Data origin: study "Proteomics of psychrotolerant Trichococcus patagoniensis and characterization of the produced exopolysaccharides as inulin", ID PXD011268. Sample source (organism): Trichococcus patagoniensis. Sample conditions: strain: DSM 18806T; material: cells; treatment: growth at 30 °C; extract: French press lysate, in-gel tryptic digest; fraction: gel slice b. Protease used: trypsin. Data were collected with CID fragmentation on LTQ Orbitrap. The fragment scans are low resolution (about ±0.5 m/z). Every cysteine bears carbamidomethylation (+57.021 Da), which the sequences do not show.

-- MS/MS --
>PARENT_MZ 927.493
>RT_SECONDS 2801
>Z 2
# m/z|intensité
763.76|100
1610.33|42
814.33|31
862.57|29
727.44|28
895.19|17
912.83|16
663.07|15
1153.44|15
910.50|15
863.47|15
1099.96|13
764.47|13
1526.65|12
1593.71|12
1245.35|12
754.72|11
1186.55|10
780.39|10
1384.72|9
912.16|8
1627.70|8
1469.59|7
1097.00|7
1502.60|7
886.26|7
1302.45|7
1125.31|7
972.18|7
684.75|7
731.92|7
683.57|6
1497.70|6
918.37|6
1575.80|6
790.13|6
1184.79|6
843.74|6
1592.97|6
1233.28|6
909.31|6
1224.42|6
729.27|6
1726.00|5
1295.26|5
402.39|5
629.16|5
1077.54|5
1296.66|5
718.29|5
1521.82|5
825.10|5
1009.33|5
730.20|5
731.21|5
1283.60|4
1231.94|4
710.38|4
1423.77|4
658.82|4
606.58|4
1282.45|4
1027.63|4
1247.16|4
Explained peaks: 1153.44 -> y_10+; 1282.45 -> y_11+ +E; 1526.65 -> y_13+ +PF; 763.76 -> y_13++; 1627.70 -> y_14+ +T; 814.33 -> y_14++; 1497.70 -> b_13+; 909.31 -> y_8-NH3+; 910.50 -> b_8-H2O+; 1593.71 -> b_14-NH3+; 1469.59 -> a_13+; 918.37 -> p-H2O++
Top hit: LITPFENITAM[+15.9949]YSLPK (confidence 0.99)
Modifications: oxidation on M11 | Matched intensity: 33% | Cleavages seen: 5 of 15 | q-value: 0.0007 | Protein match: V/A-type H+-transporting ATPase subunit I (C8U37_101249, A0A2T5IRF8) | Location: 343-358 | Neutral mass: 1852.971 Da | Residues whose order the peaks leave open: P4-F5, N7-S13, L14-K16